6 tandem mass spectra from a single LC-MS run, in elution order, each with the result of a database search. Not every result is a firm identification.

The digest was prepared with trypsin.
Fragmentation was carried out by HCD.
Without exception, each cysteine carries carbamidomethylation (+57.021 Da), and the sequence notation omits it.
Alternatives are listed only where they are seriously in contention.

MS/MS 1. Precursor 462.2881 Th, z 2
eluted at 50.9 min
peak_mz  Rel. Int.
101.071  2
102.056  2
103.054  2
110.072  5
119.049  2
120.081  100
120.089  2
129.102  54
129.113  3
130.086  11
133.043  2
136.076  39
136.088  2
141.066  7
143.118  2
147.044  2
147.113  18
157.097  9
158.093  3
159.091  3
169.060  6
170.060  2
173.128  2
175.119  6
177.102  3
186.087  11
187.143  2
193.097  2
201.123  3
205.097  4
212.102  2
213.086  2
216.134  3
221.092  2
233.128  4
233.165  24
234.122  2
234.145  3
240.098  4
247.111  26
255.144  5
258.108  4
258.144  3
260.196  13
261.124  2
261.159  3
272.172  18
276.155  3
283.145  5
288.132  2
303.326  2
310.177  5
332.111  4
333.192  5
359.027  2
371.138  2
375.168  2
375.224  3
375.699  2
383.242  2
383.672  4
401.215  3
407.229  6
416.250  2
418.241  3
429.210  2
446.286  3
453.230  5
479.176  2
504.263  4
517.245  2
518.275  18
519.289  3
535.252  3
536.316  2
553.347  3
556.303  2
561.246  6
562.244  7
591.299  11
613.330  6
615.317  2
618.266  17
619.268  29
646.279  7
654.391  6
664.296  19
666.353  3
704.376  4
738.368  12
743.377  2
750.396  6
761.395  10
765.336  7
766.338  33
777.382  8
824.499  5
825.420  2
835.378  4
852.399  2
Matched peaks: 129.10: a2 | 147.11: y1 | 130.09: y1-NH3 | 157.10: b2 | 654.39: y6 | 824.50: y8 | 110.07: immonium H | 553.35: y5 | 536.32: y5-NH3 | 383.24: y3
Call: VGITAVHVK (prob. 80%) or none of these (prob. 20%)

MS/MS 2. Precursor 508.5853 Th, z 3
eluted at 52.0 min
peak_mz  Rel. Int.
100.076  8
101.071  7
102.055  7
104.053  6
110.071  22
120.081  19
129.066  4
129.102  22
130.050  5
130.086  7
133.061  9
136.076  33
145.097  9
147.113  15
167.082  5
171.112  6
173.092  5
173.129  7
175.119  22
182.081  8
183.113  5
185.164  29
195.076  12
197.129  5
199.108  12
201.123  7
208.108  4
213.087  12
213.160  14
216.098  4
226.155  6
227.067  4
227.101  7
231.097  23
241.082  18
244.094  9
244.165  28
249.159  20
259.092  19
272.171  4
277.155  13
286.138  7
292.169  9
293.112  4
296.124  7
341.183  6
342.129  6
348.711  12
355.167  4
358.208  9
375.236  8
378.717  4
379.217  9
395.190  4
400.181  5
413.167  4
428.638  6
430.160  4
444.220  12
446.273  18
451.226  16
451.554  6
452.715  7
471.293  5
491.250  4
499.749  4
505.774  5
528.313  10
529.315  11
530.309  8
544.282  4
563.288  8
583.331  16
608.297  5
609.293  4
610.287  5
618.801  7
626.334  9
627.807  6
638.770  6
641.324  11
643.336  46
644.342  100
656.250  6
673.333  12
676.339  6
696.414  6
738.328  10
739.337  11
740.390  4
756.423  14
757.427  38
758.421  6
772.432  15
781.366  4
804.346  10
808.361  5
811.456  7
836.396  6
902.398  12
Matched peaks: 110.07: immonium H | 175.12: y1 | 446.27: y4 | 451.23: y12+++ | 583.33: y5 | 348.71: y6++ | 292.17: y5++ | 145.10: a2 | 358.21: y3-NH3 | 563.29: y10++ | 375.24: y3 | 102.06: immonium E | 618.80: y11-H2O++ | 101.07: immonium Q | 676.34: y12++ | 627.81: y11++ | 696.41: y6 | 505.77: y9++ | 173.09: b2
Call: ATPEDAQDIHASIR (prob. 99%)

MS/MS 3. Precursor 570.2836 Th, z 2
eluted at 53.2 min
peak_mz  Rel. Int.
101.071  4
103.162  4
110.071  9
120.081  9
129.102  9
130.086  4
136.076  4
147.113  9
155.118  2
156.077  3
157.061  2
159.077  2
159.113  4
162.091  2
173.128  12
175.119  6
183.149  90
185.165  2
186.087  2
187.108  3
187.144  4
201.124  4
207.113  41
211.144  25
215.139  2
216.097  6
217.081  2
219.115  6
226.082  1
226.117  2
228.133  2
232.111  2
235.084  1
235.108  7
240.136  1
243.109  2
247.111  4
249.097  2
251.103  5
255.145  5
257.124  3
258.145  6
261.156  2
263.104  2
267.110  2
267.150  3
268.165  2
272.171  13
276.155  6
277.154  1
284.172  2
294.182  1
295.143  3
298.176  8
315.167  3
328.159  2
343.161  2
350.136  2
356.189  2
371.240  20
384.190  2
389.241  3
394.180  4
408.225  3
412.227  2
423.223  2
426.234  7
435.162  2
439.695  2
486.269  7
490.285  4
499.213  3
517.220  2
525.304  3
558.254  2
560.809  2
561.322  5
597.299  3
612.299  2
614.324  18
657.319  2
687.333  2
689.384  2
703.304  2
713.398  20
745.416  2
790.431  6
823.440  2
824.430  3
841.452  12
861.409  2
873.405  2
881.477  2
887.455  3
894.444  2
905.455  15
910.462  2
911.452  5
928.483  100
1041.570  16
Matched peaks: 207.11: a2 | 905.46: y8 | 147.11: y1 | 120.08: immonium F | 129.10: y1-H2O | 235.11: b2 | 258.15: y2-H2O | 276.16: y2 | 790.43: y7 | 561.32: y5 | 130.09: y1-NH3 | 490.29: y4 | 101.07: immonium Q | 389.24: y3 | 887.46: y8-H2O | 350.14: b3 | 689.38: y6
Call: SFDTQATIEK (prob. 99%)

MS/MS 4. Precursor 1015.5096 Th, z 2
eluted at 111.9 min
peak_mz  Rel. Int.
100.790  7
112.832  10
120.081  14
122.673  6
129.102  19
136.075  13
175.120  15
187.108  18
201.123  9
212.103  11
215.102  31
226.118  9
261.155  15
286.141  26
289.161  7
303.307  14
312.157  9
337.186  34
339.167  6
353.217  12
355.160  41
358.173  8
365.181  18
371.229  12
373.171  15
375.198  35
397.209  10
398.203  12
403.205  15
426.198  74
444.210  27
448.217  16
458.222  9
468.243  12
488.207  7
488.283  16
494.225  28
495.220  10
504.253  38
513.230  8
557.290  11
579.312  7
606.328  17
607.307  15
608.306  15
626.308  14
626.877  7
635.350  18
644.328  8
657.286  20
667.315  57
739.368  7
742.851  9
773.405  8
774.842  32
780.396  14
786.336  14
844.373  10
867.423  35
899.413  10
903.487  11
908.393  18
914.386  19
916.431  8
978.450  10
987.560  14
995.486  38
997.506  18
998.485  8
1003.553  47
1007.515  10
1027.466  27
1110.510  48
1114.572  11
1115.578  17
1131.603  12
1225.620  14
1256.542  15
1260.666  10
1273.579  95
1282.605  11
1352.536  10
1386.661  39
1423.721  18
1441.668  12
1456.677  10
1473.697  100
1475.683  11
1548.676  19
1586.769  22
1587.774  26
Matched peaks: 1003.55: y9 | 375.20: y3 | 337.19: a4 | 1027.47: b9 | 129.10: y1-H2O | 635.35: y5 | 365.18: b4 | 1423.72: y12 | 488.28: y4 | 607.31: b6 | 261.16: y2 | 120.08: immonium F | 136.08: immonium Y | 1131.60: y10 | 1282.61: b12 | 1260.67: y11 | 899.41: b8 | 358.17: y3-NH3 | 579.31: a6
Call: LPN(-nh3)GLEYEQPTGLFINNK (prob. 70%) or none of these (prob. 30%)

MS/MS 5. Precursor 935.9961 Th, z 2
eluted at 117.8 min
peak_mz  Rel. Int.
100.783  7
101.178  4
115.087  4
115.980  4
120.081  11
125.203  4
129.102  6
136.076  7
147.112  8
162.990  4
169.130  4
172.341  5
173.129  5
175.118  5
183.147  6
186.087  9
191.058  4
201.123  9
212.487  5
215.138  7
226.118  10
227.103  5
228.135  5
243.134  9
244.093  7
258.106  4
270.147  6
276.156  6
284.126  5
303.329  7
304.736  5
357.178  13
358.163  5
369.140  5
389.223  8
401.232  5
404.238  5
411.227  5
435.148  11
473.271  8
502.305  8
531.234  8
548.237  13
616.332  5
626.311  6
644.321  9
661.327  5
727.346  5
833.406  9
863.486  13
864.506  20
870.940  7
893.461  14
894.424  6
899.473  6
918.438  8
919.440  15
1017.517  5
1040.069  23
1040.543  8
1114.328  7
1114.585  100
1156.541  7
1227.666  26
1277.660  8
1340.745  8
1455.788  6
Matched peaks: 1114.59: y10 | 1227.67: y11 | 644.32: b6 | 833.41: y7 | 531.23: b5 | 1340.75: y12 | 1455.79: y13 | 626.31: b6-H2O | 270.15: b3-H2O | 175.12: y1 | 1017.52: y9
Call: SSIQDILPALEISNQSR (prob. 90%)

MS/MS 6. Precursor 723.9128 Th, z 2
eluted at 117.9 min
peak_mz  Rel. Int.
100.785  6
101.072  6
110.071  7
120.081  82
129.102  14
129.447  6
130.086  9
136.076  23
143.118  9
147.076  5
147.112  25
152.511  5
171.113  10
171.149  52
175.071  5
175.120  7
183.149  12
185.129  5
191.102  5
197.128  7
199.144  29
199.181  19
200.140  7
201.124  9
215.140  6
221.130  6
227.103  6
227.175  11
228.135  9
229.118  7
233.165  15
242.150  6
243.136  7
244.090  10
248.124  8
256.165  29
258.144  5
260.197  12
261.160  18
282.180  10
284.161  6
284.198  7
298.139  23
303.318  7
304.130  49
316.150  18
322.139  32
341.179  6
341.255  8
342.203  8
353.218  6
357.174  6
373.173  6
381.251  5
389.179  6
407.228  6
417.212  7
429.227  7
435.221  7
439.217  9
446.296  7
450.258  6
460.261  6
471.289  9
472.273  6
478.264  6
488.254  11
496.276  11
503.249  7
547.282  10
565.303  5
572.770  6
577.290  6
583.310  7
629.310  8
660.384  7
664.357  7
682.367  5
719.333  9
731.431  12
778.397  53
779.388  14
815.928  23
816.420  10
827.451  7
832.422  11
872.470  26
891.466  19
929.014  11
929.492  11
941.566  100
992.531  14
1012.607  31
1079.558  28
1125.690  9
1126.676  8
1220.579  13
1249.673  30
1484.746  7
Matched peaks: 941.57: y9 | 120.08: immonium F | 304.13: b3-H2O | 322.14: b3 | 1012.61: y10 | 147.11: y1 | 129.10: y1-H2O | 731.43: y7 | 260.20: y2 | 496.28: internal PLAVD | 488.25: b5-H2O | 282.18: internal LAP | 130.09: y1-NH3 | 471.29: y9++ | 1125.69: y11 | 341.26: y3-H2O | 417.21: b4-H2O | 284.20: internal LAV | 435.22: b4 | 660.38: y6 | 446.30: y4 | 583.31: internal PLAVDS | 407.23: a4 | 373.17: internal AVDS | 353.22: internal APLA | 147.08: a2 | 381.25: internal PLAV | 175.07: b2
Call: SSFLAPLAVDSVLK (prob. 99%)